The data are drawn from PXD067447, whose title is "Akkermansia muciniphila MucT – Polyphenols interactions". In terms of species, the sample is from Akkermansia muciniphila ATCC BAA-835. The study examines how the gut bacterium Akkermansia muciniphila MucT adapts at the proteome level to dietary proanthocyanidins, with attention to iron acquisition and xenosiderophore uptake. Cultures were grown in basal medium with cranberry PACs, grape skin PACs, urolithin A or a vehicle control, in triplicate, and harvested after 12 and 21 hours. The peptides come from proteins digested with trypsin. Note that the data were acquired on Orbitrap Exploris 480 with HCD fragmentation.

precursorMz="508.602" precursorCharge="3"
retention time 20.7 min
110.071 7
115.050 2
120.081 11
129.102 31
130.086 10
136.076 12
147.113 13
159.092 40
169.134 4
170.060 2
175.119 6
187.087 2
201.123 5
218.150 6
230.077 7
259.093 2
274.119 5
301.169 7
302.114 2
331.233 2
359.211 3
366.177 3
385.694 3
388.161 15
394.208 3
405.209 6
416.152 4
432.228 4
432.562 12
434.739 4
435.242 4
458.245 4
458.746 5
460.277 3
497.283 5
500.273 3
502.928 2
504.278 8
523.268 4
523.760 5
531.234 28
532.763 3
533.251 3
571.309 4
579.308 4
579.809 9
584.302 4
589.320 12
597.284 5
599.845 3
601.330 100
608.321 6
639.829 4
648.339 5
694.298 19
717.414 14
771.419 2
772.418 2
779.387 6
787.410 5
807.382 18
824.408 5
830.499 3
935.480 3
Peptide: RQMDYLKEELAK
Conf.: 0.99
Modified residues: none
Calculated mass: 1522.7814 Da
Bond coverage: 8 of 11
Peak labels: {"y1": 147.113, "y2": 218.150, "y3": 331.233, "y4": 460.277, "y5": 589.320, "y6": 717.414, "y6(2+)": 359.211, "y7": 830.499, "y8(2+)": 497.283, "b4": 531.234, "b5": 694.298, "b6": 807.382, "b7": 935.480, "b8(2+)": 532.763, "b9(2+)": 597.284, "y1-18": 129.102, "y1-17": 130.086, "y2-17": 201.123, "y5-18": 571.309, "b8-18(2+)": 523.760, "a6": 779.387, "p-17(3+)": 502.928, "int LKEE": 500.273, "imm Y": 136.076}
Likely co-fragmented peptide: GGDWPVTER (2+, m/z 508.74): b2 115.050, y1 175.119, b3 230.077, y3 405.209, y4 504.278, y5 601.330, y6 787.410